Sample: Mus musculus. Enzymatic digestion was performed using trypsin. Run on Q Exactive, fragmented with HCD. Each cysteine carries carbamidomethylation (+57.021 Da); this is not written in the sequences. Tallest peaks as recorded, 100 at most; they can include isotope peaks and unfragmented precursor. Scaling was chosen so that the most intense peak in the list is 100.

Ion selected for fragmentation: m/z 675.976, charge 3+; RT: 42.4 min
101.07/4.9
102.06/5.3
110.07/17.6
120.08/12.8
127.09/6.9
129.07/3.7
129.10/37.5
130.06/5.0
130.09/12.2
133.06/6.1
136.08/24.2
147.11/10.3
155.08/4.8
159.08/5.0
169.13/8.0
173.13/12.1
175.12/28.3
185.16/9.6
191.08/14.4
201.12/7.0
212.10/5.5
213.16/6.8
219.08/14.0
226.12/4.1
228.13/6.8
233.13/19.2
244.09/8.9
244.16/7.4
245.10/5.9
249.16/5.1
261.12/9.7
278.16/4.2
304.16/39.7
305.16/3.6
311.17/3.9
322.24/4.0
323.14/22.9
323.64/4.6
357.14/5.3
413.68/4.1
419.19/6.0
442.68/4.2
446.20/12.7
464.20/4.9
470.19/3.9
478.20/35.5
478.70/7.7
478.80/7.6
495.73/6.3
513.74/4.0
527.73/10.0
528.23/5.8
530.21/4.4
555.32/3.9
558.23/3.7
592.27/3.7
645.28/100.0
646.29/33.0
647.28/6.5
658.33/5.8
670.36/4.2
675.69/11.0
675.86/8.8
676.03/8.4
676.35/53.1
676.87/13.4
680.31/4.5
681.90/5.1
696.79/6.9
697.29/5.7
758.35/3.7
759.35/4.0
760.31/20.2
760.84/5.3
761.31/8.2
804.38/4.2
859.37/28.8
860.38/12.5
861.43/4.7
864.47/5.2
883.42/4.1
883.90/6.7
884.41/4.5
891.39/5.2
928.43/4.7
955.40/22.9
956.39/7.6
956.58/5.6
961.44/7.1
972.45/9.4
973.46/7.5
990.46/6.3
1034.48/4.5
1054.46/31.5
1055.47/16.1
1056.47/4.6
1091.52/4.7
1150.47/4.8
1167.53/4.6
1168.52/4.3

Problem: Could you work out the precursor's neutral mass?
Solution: 2024.906 Da [(m/z − 1.00728) × 3].

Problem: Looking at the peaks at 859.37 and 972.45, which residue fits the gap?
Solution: It works out to 113.08, which fits leucine or isoleucine (L/I) (residue mass 113.08).

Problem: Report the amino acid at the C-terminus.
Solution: That is arginine (R).

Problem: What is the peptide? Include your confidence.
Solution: M[Oxidation]AGVDHQAEVIVDPEDER
Assignment confidence: 0.99

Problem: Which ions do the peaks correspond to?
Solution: 101.07 Imm-Q, 102.06 Imm-E, 110.07 Imm-H, 129.07 AG internal, 155.08 b2-CH4SO, 175.12 y1, 185.16 VI-CO internal, 191.08 a2, 212.10 b3-CH4SO, 213.16 VI internal, 219.08 b2, 228.13 AGV internal, 304.16 y2, 305.16 y2 M+1, 311.17 b4-CH4SO, 323.14 y5^2+, 323.64 y5^2+ M+1, 413.68 b8^2+, 419.19 y3, 478.20 b9^2+, 478.70 b9^2+ M+1, 527.73 b10^2+, 528.23 b10^2+ M+1, 530.21 y4-H2O, 592.27 y10-NH3^2+, 645.28 y5, 646.29 y5 M+1, 760.31 y6, 761.31 y6 M+1, 804.38 b15^2+, 859.37 y7, 860.38 y7 M+1, 891.39 b9-CH4SO, 955.40 b9, 956.39 b9 M+1, 972.45 y8, 973.46 y8 M+1, 990.46 b10-CH4SO, 1054.46 b10, 1055.47 b10 M+1, 1056.47 b10 M+2, 1167.53 b11

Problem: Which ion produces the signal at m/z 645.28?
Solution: The ion observed at m/z 645.28 is y5. It represents the last 5 residues (PEDER), charge 1+.